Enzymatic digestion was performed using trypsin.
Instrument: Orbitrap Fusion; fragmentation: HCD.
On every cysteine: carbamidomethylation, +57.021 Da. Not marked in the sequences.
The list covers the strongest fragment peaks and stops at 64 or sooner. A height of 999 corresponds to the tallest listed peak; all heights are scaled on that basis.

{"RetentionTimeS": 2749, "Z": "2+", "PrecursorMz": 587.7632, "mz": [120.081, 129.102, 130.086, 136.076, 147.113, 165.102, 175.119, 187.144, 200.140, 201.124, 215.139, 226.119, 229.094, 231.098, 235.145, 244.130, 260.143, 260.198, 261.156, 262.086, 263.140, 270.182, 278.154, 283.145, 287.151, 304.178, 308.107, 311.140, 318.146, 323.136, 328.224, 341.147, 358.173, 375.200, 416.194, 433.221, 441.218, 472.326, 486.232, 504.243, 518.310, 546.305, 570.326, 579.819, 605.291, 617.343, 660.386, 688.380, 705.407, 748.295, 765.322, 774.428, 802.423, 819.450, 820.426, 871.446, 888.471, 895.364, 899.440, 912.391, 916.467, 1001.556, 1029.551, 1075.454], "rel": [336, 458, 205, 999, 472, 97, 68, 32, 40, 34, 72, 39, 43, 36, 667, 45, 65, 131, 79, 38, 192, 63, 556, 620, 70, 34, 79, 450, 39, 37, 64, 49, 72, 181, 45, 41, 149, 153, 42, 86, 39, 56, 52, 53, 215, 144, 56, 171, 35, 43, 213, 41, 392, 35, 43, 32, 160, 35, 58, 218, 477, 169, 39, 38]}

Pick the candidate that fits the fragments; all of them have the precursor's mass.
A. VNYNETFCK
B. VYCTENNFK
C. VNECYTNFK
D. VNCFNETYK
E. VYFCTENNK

(E)

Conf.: 99%
Identified fragments: immonium Y at 136.076; a2 at 235.145; int YF-CO at 283.145; y1 at 147.113; y1-H2O at 129.102; int YF at 311.140; immonium F at 120.081; y7 at 912.391; y5 at 605.291; y6 at 765.322; y1-NH3 at 130.086; b2 at 263.140; y3 at 375.200; y4 at 504.243; int FC at 308.107; y2 at 261.156; y3-NH3 at 358.173; y2-NH3 at 244.130; y6-NH3 at 748.295; int NN at 229.094; y4-H2O at 486.232; y8 at 1075.454; int CT at 262.086; int TE at 231.098; y7-NH3 at 895.364
Likely interfering peptide: FREIAANNLK (2+, m/z 588.33): y2 at 260.198; b2 at 304.178; b3 at 433.221; b4 at 546.305; b5 at 617.343; b6 at 688.380; b7 at 802.423; b8 at 916.467; b9 at 1029.551